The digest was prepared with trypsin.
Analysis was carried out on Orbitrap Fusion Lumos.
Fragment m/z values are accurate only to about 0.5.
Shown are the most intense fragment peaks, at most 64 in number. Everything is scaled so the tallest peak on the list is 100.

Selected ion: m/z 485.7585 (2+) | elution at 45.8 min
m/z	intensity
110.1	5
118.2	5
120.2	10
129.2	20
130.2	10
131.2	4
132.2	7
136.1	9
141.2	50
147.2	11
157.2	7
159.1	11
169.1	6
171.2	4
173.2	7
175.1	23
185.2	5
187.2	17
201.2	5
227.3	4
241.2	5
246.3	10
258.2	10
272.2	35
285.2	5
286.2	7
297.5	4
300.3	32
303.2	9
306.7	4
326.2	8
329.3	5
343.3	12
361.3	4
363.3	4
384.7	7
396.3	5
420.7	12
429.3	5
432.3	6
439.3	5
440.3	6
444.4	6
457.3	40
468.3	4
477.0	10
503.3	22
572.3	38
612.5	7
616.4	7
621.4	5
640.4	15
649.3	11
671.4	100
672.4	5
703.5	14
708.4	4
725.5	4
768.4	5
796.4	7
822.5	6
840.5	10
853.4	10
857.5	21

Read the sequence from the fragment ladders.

Neutral precursor mass: 969.502 Da, from m/z 485.7585 at charge 2+.

y ions: C-terminus first, starting mass water plus a proton (19.018):
y1 175.1: +156.1 = R
y2 246.3: +71.2 = A
y3 343.3: +97.0 = P
y4 457.3: +114.0 = N
y5 572.3: +115.0 = D
y6 671.4: +99.1 = V
y7 857.5: +186.1 = W
Remaining mass between the last y ion and MH+: 113.0 = L/I

b ions: N-terminus first, starting mass one proton (1.007):
b2 300.3: +299.3 = tentatively L/I + W, order unknown
b? 725.5: +425.2 = an unread stretch
b? 796.4: +70.9 = A
Going from the last b ion to the whole peptide (MH+ minus water): 156.1 = R

The sequence assigned to this spectrum is LWVDNPAR, and its computed mass is 969.503 Da. Telling L from I takes more than these masses.

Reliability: 99%
Peaks accounted for: 157.2 (y1-H2O), 159.1 (Imm-W), 175.1 (y1), 246.3 (y2), 272.2 (a2), 300.3 (b2), 326.2 (y3-NH3), 343.3 (y3), 429.3 (y7(2+)), 439.3 (y4-H2O), 440.3 (y4-NH3), 457.3 (y4), 477.0 (p-H2O(2+)), 572.3 (y5), 671.4 (y6), 672.4 (y6+i), 708.4 (b6-NH3), 725.5 (b6), 796.4 (b7), 840.5 (y7-NH3), 857.5 (y7)